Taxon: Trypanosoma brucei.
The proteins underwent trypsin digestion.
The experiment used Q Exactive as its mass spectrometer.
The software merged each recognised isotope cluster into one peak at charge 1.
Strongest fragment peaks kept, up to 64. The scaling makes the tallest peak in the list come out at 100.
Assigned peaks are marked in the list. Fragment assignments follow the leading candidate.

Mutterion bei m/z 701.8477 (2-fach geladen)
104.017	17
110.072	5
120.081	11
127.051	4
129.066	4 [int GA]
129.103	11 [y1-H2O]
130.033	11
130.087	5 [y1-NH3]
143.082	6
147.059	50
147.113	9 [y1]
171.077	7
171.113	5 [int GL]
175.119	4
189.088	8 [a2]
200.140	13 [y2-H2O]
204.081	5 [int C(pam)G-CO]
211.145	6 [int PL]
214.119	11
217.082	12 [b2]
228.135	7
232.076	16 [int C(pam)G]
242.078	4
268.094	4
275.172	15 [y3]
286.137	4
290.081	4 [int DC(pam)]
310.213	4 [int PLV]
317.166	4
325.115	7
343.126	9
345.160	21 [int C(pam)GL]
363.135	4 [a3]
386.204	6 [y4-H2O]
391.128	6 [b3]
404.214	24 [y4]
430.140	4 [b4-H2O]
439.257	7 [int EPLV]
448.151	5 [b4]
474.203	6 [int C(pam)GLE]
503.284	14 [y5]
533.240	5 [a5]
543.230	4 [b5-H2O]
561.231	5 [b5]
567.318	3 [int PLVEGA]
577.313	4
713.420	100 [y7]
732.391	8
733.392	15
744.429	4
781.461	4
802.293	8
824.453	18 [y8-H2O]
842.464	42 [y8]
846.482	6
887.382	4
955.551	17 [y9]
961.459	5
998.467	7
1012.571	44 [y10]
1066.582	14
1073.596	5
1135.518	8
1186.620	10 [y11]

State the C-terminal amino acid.
Lysine, i.e. K.

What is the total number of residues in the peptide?
Length: 13 residues.

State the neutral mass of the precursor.
Neutral mass = 2 × (m/z − 1.00728) = 1401.681 Da.

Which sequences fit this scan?
TDC(pam)GLEPLVEGAK - 90%